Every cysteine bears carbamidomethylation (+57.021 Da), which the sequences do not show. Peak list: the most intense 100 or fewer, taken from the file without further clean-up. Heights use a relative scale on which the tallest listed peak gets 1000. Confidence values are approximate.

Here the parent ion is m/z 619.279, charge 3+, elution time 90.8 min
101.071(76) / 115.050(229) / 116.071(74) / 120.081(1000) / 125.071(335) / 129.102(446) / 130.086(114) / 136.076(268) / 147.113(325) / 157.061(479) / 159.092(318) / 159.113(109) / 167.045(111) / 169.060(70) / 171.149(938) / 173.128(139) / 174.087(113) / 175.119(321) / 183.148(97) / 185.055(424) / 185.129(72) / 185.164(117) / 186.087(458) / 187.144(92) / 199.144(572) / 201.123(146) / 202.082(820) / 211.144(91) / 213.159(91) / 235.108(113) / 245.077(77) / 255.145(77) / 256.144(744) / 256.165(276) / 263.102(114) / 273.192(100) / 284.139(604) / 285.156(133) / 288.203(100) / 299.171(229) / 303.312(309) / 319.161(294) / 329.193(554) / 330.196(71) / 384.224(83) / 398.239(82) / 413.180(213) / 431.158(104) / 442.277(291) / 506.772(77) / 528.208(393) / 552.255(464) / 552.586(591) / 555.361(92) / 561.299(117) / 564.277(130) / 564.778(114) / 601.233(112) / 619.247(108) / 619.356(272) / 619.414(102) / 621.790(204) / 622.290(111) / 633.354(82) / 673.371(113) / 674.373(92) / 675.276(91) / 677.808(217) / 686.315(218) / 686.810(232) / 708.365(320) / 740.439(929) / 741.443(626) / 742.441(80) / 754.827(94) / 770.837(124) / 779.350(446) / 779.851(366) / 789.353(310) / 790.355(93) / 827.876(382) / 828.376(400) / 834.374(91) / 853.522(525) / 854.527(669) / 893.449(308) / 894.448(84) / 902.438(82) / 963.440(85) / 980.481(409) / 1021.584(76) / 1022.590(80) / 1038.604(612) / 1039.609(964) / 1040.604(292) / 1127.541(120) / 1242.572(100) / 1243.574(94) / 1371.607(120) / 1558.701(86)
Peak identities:
m/z 101.071: Imm-Q
m/z 120.081: Imm-F
m/z 129.102: y1-H2O
m/z 130.086: y1-NH3
m/z 147.113: y1
m/z 159.092: Imm-W
m/z 174.087: a2
m/z 185.055: b2-NH3
m/z 202.082: b2
m/z 319.161: y3
m/z 413.180: internal PWE
m/z 431.158: internal WED
m/z 528.208: internal PWED
m/z 552.255: y14(3+)
m/z 552.586: y14(3+) isotope
m/z 561.299: y5
m/z 564.277: y10(2+)
m/z 564.778: y10(2+) isotope
m/z 621.790: y11(2+)
m/z 622.290: y11(2+) isotope
m/z 675.276: internal PWEDF
m/z 686.315: y12(2+)
m/z 686.810: y12(2+) isotope
m/z 708.365: y6
m/z 770.837: y13-NH3(2+)
m/z 779.350: y13(2+)
m/z 779.851: y13(2+) isotope
m/z 827.876: y14(2+)
m/z 828.376: y14(2+) isotope
m/z 893.449: y8
m/z 894.448: y8 isotope
m/z 980.481: y9
m/z 1127.541: y10
m/z 1242.572: y11
m/z 1243.574: y11 isotope
m/z 1371.607: y12
Peptide call: SNPWEDFSGQFNKGDK - 99%
Modifications: none
Formula: C82H114N22O28
Monoisotopic mass: 1854.8173 Da
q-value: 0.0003
Measured neutral mass: 1854.815 Da
Order taken from the database: S1-N2, G9-Q10, N12-K13, G14-D15
Further peaks fit a co-eluting peptide: VVGQLGQILGPR, charge 2, m/z 618.87; its peaks: y1 175.119, b2 199.144, b3 256.165, y3 329.193, b4 384.224, y4 442.277, y5 555.361, y7 740.439, y8 853.522, y10 1038.604

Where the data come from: Proteolysis: trypsin. The data come from Q Exactive HF.